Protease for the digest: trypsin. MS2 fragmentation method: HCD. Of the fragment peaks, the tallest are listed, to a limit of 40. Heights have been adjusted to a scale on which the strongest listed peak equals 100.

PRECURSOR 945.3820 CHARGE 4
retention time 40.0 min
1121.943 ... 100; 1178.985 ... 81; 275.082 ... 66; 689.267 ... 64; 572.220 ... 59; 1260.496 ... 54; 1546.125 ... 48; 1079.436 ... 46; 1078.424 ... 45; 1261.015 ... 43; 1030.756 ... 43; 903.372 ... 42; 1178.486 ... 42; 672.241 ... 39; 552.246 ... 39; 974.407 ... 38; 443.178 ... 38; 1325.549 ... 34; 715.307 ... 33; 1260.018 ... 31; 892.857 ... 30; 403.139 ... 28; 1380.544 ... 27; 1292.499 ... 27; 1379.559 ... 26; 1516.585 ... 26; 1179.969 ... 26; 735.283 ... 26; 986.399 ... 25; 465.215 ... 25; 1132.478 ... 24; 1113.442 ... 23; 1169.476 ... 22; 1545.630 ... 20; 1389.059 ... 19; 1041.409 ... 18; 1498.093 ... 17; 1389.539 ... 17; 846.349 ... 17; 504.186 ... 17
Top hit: NC(cam)QTNAPSEEEYLSGQADHMHSC(cam)SAAGMYSC(cam)GTK
ID confidence: confident
Modifications: carbamidomethylation on C2, carbamidomethylation on C23 and carbamidomethylation on C31 | Monoisotopic mass: 3777.4858 Da | Precursor mass error: +3.5 ppm | Explained intensity: 86% | Precursor neutral mass: 3777.499 Da
Labelled peaks:
1121.943 ... 100 y21++; 1178.985 ... 81 y22++ 13C; 275.082 ... 66 b2; 689.267 ... 64 b6; 572.220 ... 59 int PSEEE; 1260.496 ... 54 b11; 1546.125 ... 48 y28++ 13C; 1079.436 ... 46 unassigned; 1078.424 ... 45 y20++; 1261.015 ... 43 unassigned; 1030.756 ... 43 y28+++; 903.372 ... 42 y8; 1178.486 ... 42 y22++; 672.241 ... 39 b6-NH3; 552.246 ... 39 y5; 974.407 ... 38 y9; 443.178 ... 38 y8-H2O++; 1325.549 ... 34 unassigned; 715.307 ... 33 y6; 1260.018 ... 31 y23++; 892.857 ... 30 y16++; 403.139 ... 28 b3; 1380.544 ... 27 y25-NH3++; 1292.499 ... 27 y12; 1379.559 ... 26 y13; 1516.585 ... 26 y14; 1179.969 ... 26 unassigned; 735.283 ... 26 int PSEEEY; 986.399 ... 25 unassigned; 465.215 ... 25 y4; 1132.478 ... 24 y11; 1113.442 ... 23 b10-H2O; 1169.476 ... 22 y22-H2O++; 1545.630 ... 20 y28++; 1389.059 ... 19 y25++; 1041.409 ... 18 y19-NH3++; 1498.093 ... 17 unassigned; 1389.539 ... 17 unassigned; 846.349 ... 17 y7; 504.186 ... 17 b4